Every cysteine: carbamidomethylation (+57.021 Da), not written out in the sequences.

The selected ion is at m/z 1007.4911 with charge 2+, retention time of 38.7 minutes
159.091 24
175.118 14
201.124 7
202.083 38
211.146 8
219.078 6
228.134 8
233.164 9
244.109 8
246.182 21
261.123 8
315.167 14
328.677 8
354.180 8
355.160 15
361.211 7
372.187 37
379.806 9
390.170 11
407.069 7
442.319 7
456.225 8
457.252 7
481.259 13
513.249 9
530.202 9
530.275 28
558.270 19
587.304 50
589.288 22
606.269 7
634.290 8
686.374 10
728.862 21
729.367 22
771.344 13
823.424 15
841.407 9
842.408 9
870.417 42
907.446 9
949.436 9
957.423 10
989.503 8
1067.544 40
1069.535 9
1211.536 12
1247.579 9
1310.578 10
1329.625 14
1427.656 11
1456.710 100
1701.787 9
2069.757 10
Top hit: SNLGWPYEPFHVPEDVK
Assignment confidence: confident, 99%
Mods: none
Formula: C95H132N22O27
Backbone bonds with an ion: 10 of 16
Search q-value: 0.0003
Measured neutral mass: 2012.968 Da
Residues the ladder does not order: S1-N2, P6-E8, P9-F10, P13-E14, V16-K17
Peak identities:
m/z 246.182: y2+ +VK
m/z 361.211: y3+ +D
m/z 587.304: y5+ +PE
m/z 686.374: y6+ +V
m/z 823.424: y7+ +H
m/z 1067.544: y9+ +PF
m/z 1456.710: y12+ +PYE
m/z 728.862: y12++
m/z 202.083: b2+ +SN
m/z 315.167: b3+ +L
m/z 372.187: b4+ +G
m/z 558.270: b5+ +W
m/z 1427.656: b12+
m/z 841.407: y14-H2O++
m/z 354.180: b4-H2O+
m/z 355.160: b4-NH3+
m/z 1310.578: b11-H2O+
m/z 530.275: a5+
m/z 228.134: NL internal
m/z 244.109: GW internal
m/z 261.123: PY internal
m/z 390.170: PYE internal
m/z 481.259: PFHV internal
m/z 634.290: PYEPF internal
m/z 771.344: PYEPFH internal
m/z 159.091: imm W
m/z 729.367: y12++ isotope

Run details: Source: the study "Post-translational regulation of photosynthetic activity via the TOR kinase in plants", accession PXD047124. Source species: Nicotiana benthamiana. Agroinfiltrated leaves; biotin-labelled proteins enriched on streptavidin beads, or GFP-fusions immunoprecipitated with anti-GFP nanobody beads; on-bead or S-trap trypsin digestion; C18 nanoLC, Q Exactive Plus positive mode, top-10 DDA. Sample details: material: leaf; treatment: biotin labelling; time: 30 min; extract: streptavidin enrichment of biotinylated proteins. Peptides were produced with trypsin as the protease. The experiment used HCD for fragmentation.